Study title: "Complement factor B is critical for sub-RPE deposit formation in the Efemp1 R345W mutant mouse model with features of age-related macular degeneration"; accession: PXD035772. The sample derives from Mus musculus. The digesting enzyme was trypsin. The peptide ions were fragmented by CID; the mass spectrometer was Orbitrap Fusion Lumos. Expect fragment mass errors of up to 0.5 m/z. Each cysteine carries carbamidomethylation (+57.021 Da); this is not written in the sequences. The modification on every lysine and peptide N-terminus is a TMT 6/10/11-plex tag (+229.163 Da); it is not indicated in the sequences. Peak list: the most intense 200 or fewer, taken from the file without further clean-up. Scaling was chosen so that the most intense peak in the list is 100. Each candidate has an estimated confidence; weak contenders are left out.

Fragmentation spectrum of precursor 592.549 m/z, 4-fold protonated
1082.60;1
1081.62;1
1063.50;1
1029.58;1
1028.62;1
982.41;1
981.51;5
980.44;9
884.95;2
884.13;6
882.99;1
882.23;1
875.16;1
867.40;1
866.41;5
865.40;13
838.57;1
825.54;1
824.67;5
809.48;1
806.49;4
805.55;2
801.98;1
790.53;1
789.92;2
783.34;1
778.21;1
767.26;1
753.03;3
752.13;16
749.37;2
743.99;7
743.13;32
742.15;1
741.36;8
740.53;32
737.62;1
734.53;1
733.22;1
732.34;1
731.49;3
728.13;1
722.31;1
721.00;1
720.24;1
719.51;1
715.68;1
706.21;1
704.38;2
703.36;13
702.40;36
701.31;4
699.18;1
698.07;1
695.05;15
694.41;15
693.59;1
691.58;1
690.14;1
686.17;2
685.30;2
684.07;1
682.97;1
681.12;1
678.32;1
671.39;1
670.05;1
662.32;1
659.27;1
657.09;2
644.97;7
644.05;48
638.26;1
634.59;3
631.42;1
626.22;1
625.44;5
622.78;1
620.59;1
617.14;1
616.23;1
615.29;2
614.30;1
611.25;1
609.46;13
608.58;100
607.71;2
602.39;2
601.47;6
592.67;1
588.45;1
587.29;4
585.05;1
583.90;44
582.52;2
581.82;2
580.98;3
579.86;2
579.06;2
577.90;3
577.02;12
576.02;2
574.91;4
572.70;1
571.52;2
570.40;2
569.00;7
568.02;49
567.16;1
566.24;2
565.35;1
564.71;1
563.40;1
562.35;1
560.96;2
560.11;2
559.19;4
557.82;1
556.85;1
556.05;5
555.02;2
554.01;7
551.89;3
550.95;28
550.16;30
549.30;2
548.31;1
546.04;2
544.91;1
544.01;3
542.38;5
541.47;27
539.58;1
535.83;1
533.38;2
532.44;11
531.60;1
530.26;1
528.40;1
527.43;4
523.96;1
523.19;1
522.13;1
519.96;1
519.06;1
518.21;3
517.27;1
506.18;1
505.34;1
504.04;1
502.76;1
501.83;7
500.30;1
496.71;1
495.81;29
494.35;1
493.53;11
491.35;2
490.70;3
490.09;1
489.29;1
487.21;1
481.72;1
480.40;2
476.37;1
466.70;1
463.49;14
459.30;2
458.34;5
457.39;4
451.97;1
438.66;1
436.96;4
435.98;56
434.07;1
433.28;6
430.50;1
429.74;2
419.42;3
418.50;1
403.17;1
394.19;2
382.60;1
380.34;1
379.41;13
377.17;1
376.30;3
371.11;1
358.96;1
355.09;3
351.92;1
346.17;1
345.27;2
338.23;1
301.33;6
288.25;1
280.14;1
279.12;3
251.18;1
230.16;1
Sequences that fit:
1. DIEDYDTADDDLRPQK (almost certain, 99%)
PTMs: only the fixed ones; Molecular formula: C95[13C]8H161N23[15N]2O38; Share of listed intensity explained: 56%; Cleavages seen: 12 of 15; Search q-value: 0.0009; Protein match: Rhodopsin kinase GRK1 (Grk1, Q9WVL4); Observed mass: 2366.167 Da; Residues whose order the peaks leave open: D1-I2, P14-Q15
Fragment annotation: 376.30 is y1+; 601.47 is y3+; 379.41 is y4++; 435.98 is y5++; 493.53 is y6++; 608.58 is y8++; 644.05 is y9++; 694.41 is y10++; 463.49 is y10+++; 752.13 is y11++; 458.34 is b2+; 587.29 is b3+; 702.40 is b4+; 865.40 is b5+; 980.44 is b6+; 541.47 is b7++; 577.02 is b8++; 884.13 is b13++; 743.13 is y11-H2O++; 495.81 is y11-H2O+++; 568.02 is b8-H2O++; 740.53 is b11-H2O++ or y4-NH3+; 377.17 is y1+ iso1; 459.30 is b2+ iso1; 588.45 is b3+ iso1; 602.39 is y3+ iso1; 703.36 is b4+ iso1; 866.41 is b5+ iso1; 981.51 is b6+ iso1